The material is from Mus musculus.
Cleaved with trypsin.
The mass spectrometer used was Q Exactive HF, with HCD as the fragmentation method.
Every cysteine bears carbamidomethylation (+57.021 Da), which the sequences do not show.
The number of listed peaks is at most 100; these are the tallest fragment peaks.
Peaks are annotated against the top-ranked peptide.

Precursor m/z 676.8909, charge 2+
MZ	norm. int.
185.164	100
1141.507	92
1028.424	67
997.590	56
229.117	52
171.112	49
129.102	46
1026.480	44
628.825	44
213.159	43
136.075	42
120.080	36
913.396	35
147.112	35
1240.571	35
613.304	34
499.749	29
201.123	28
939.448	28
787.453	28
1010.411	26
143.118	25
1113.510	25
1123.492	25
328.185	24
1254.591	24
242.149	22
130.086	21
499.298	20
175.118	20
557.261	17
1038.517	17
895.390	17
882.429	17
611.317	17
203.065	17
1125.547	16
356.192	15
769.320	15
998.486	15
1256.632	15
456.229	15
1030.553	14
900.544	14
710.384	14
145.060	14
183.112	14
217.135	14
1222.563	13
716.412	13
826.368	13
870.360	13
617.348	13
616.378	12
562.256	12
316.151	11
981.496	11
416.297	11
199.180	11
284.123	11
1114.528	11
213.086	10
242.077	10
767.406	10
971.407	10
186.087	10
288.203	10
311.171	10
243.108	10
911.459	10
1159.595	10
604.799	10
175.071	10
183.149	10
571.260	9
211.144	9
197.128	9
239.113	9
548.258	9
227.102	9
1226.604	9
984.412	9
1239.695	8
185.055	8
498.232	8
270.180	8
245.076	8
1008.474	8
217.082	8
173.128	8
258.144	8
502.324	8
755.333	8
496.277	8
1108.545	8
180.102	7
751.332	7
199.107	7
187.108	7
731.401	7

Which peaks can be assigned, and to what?
y9 997.590
b2 171.112
y1-H2O 129.102
y1 147.112
y7 787.453
a2 143.118
b3 242.149
y1-NH3 130.086
y9(2+) 499.298
b4 356.192
y8 900.544
y6 716.412
y5 617.348
y12 1239.695
y2-H2O 258.144
y4 502.324

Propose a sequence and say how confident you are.
IGANPLAVDLLEK, 0.99

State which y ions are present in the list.
y1, y4, y5, y6, y7, y8, y9 and y12.

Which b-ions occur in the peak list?
b2, b3 and b4.

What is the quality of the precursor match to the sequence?
That is an error of -2.9 ppm, since the calculated m/z is 676.8928.

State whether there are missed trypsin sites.
None.